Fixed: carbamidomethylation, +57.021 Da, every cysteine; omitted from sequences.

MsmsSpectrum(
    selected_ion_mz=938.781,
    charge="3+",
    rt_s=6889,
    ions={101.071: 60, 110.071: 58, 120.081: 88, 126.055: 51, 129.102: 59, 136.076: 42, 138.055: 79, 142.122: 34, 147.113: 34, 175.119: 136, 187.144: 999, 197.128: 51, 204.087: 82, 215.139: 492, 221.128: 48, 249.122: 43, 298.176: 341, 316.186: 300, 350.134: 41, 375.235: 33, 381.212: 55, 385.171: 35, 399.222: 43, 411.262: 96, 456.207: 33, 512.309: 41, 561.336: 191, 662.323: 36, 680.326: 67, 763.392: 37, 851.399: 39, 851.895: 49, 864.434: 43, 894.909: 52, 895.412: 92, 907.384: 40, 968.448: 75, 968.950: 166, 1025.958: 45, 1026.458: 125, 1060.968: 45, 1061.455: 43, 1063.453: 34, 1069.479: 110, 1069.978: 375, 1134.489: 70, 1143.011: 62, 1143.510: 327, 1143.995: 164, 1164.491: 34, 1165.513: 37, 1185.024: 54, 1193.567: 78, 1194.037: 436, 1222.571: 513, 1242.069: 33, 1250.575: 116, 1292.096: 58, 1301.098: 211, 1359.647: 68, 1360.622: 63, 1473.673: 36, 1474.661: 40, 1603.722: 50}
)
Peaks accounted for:
110.07 immonium H
120.08 immonium F
175.12 y1
187.14 a2
197.13 b2-H2O
215.14 b2
221.13 internal TF-CO
249.12 internal TF
298.18 b3-H2O
316.19 b3
350.13 internal FSD
375.24 y3
411.26 b4-H2O
512.31 b5-H2O
561.34 y5
680.33 y12 2+
763.39 y7
851.40 y15 2+
851.90 y15 2+ 13C
864.43 y8
894.91 y16 2+
895.41 y16 2+ 13C
968.45 y17 2+
968.95 y17 2+ 13C
1025.96 y18 2+
1026.46 b18 2+
1060.97 b19-H2O 2+
1069.48 y19 2+
1069.98 b19 2+
1134.49 y20-NH3 2+
1143.01 y20 2+
1185.02 y21-NH3 2+
1222.57 y11
1292.10 y23-NH3 2+
1359.65 y12
1473.67 y13
Sequence: TITLTFSDFSVENHPTCTSDSVTVR
Match confidence: 99%
Other possibilities: nothing close
PTMs: only the fixed ones
Share of listed intensity explained: 69%
Bond coverage: 17 of 24
Protein match: Cubilin (Cubn, Q9JLB4)
Position in protein: 2726-2750
Protein's organism: Mus musculus
Specificity: one end was not made by the enzyme

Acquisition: Sample origin: Mus musculus. Recorded for this sample: genotype: wild type; material: kidney; extract: integral membrane fraction (carbonate-extracted); time: adult. Protease used: trypsin.